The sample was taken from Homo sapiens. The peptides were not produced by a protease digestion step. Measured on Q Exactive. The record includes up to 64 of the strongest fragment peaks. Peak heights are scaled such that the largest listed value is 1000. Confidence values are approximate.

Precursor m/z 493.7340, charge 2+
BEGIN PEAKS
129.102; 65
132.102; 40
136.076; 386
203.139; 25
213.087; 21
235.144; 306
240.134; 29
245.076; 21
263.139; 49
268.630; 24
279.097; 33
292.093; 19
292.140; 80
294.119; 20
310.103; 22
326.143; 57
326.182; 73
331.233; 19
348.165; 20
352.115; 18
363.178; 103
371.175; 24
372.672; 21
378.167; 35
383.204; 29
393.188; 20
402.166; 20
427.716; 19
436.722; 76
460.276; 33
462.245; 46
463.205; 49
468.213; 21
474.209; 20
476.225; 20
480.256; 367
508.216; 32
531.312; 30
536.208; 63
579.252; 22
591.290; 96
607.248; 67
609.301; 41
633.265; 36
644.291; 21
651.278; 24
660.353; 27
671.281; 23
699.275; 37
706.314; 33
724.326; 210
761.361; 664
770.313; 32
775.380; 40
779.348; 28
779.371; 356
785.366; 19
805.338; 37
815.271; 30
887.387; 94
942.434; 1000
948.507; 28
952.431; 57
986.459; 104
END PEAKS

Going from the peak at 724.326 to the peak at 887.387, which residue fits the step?
A gap of 163.061 fits tyrosine (Y), residue mass 163.063.

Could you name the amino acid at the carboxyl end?
Valine, symbol V.

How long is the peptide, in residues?
9 residues in total.

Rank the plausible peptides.
VYDEPGHAV
Match probability: 0.99
Lower-ranked matches: -

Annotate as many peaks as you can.
imm. Y at 136.076, a2 at 235.144, b2 at 263.139, internal PGH at 292.140, y3 at 326.182, internal PGHA at 363.178, b3 at 378.167, y4 at 383.204, y5 at 480.256, y6-H2O at 591.290, y6 at 609.301, y7-H2O at 706.314, y7 at 724.326, y8 at 887.387, precursor at 986.459

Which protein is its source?
Myoferlin (MYOF, Q9NZM1), residues 287 to 295.

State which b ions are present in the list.
b2 and b3.

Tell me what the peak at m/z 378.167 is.
The ion at m/z 378.167 is b3, corresponding to the first 3 residues (VYD), charge 1+.

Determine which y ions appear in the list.
y3, y4, y5, y6, y7 and y8.